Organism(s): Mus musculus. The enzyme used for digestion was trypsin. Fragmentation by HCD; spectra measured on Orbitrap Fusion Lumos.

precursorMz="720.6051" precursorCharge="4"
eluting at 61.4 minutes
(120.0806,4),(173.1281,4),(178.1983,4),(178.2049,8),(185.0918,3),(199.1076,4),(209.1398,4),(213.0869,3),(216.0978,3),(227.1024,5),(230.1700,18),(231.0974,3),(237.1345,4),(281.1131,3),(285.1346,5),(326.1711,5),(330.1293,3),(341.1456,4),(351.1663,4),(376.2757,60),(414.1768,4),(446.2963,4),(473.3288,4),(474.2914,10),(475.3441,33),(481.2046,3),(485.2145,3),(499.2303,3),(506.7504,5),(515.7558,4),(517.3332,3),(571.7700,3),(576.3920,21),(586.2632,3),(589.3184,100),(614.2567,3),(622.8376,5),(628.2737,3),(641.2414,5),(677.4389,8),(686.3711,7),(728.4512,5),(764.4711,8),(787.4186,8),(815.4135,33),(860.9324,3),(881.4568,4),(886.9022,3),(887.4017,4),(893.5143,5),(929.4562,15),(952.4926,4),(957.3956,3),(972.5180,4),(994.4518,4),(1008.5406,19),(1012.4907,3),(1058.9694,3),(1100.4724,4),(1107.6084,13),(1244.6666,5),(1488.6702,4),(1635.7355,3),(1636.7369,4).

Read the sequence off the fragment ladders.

Precursor m/z 720.6051, charge 4+, neutral mass 2878.391 Da.

y ladder as read from the C-terminus, with water plus a proton (19.018) as the base:
y1 376.2757: +357.2579 = K(+229.16)
y2 475.3441: +99.0684 = V
y3 576.3920: +101.0479 = T
y4 677.4389: +101.0469 = T
y5 764.4711: +87.0322 = S
y6 893.5143: +129.0432 = E
y7 1008.5406: +115.0263 = D
y8 1107.6084: +99.0678 = V
y9 1244.6666: +137.0582 = H
Remaining mass between the last y ion and MH+: 1634.73 = a gap of unknown composition

In the b series, reading runs from the N-terminus and begins at a proton (1.007):
b2 474.2914: +473.2841 = a gap that could be F + P, or L/I + M, after taking off the terminal +229.16
b3 589.3184: +115.0270 = D
b4 686.3711: +97.0527 = P
b5 815.4135: +129.0424 = E
b6 929.4562: +114.0427 = N
b(n) 1488.6702: +559.2140 = a gap of unknown composition
b(n) 1635.7355: +147.0653 = F

Together the steps give [473.2841]DPEN[559.2140]FHVDESTTVK(tmt), with each open stretch written as its mass.

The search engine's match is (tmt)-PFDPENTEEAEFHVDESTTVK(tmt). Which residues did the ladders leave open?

The gap of 473.2841 is (tmt)-PF, calculated 473.284.
The gap of 559.2140 is TEEAE, calculated 559.213.
Total: 2878.391 Da calculated, 2878.391 Da from the precursor.

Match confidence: very high, 99%
Peak annotations: 376.2757 [y1]; 475.3441 [y2]; 576.3920 [y3]; 677.4389 [y4]; 764.4711 [y5]; 893.5143 [y6]; 1008.5406 [y7]; 1107.6084 [y8]; 1244.6666 [y9]; 622.8376 [y9++]; 860.9324 [y13++]; 474.2914 [b2]; 589.3184 [b3]; 686.3711 [b4]; 815.4135 [b5]; 929.4562 [b6]; 1488.6702 [b11]; 1635.7355 [b12]; 886.9022 [b13++]; 1012.4907 [b7-H2O]; 446.2963 [a2]; 787.4186 [a5]; 185.0918 [int DP-CO]; 199.1076 [int PE-CO]; 209.1398 [int HV-CO]; 213.0869 [int DP]; 216.0978 [int NT]; 227.1024 [int PE]; 231.0974 [int TE]; 237.1345 [int HV]; 285.1346 [int FH]; 330.1293 [int EEA]; 341.1456 [int PEN]; 414.1768 [int EFH]; 481.2046 [int HVDE]; 485.2145 [int AEFH]; 499.2303 [int FHVD]; 120.0806 [imm(F)]; 230.1700 [tag ion]; 887.4017 [b13++ M+1]; 1636.7369 [b12 M+1]